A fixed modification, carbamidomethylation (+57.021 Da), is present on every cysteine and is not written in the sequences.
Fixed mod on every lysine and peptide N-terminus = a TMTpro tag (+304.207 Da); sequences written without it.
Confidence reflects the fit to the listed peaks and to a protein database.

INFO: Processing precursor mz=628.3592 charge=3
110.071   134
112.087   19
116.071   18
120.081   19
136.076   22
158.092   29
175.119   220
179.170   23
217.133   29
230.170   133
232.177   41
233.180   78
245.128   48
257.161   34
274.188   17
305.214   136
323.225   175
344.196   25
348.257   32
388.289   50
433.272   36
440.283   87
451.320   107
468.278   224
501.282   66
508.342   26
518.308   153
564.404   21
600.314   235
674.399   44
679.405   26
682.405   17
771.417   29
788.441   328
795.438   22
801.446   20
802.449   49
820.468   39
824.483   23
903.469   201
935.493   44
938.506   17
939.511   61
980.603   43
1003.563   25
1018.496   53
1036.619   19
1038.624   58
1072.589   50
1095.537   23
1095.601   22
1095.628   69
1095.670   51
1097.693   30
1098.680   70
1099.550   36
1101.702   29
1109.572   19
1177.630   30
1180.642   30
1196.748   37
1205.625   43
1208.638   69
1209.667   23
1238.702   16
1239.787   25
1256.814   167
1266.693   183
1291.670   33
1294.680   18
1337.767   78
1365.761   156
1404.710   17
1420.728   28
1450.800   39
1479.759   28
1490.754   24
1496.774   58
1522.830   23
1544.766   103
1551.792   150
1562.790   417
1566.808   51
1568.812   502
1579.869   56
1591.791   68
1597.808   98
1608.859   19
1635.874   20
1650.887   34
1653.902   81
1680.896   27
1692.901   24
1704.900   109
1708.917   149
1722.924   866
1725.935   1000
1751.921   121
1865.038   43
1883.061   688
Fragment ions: 175.119 -> y1 +R, 274.188 -> y2 +V, 518.308 -> y4 +PF, 674.399 -> y6 +GV, 788.441 -> y7 +N, 903.469 -> y8 +D, 1018.496 -> y9 +D, 1450.800 -> y10 +K, 433.272 -> b1 +Q, 980.603 -> b3 +KD, 1095.628 -> b4 +D, 1209.667 -> b5 +N, 1266.693 -> b6 +G, 1365.761 -> b7 +V, 158.092 -> y1-NH3, 257.161 -> y2-NH3, 501.282 -> y4-NH3, 771.417 -> y7-NH3, 1238.702 -> a6, 1337.767 -> a7, 1883.061 -> precursor, 112.087 -> imm R-NH3, 120.081 -> imm F, 305.214 -> whole tag
Proposed peptide: QKDDNGVPFVR
Chance of being right: 0.99
Mods: only the fixed ones
Theoretical neutral mass: 1882.0558 Da
Explained intensity: 28%
Bonds covered: 9 of 10
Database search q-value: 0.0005
Protein match: Fructose-bisphosphate aldolase C (Aldoc, P09117)
Species: Rattus norvegicus
Measured neutral mass: 1882.056 Da
Cleavage: one end was not made by the enzyme
Order taken from the database: P8-F9

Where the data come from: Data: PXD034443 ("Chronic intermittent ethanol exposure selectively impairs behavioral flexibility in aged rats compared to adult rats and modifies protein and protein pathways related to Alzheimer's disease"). The sample material stems from Rattus norvegicus. Enzyme: trypsin. Instrument of acquisition: Q Exactive HF.